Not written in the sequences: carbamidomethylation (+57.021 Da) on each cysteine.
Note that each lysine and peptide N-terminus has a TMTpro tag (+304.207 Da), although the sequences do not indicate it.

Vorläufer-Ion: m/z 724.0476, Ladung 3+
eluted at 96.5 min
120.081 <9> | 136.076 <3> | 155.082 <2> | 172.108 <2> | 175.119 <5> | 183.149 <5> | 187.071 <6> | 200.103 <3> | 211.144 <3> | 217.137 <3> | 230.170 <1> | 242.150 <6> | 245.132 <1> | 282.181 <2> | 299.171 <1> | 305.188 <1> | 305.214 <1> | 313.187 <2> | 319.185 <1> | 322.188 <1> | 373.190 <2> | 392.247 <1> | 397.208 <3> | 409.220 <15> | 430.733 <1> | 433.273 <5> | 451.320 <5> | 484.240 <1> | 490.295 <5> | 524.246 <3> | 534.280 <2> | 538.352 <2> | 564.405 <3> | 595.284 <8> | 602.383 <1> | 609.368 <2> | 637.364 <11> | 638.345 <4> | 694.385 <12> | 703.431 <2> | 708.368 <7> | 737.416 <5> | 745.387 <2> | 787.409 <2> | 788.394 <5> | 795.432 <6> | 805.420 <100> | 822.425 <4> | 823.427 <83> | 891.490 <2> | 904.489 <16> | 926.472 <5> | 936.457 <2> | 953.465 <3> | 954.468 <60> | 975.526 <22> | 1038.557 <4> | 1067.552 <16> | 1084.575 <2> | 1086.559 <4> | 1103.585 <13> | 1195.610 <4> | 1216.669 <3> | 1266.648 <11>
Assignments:
y7 805.420
b5 823.427
b6 954.468
y9 975.526
y8 904.489
b7 1067.552
y3 409.220
y10 1103.585
b4 694.385
b3 637.364
b9 1266.648
imm. F 120.081
y5 595.284
y6 708.368
int. GE 187.071
int. LQ 242.150
a5 795.432
int. PL-28 183.149
b1 433.273
b2 490.295
y7-17 788.394
y1 175.119
a6 926.472
y10-17 1086.559
b8 1195.610
int. QA 200.103
int. PLAD 397.208
int. PL 211.144
y11 1216.669
y4 524.246
int. ML-28 217.137
b6-18 936.457
a3 609.368
int. LQA 313.187
y7-18 787.409
int. PLA 282.181
int. QA-28 172.108
int. MLQ 373.190
int. ML 245.132
whole tag 305.214
int. PLADS 484.240
y2 322.188
int. QAV 299.171
ID: QGFGEMLQAVPLADSFR (confidence 0.99)
Mods: only the fixed ones
Formula: C91[13C]7H153N23[15N]2O28S
Precursor mass error: -0.2 ppm
Source protein: DNA repair nuclease/redox regulator APEX1 (Apex1, P43138)

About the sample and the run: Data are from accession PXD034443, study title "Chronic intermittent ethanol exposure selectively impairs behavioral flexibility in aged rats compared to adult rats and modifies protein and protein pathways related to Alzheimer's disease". Source organism: Rattus norvegicus. Sample details: material: hippocampus; time: young adult (8 weeks old at start); tmt mix: ethanol gavage and water gavage rats; fraction: 10. For digestion, trypsin was used. Acquisition instrument: Q Exactive HF.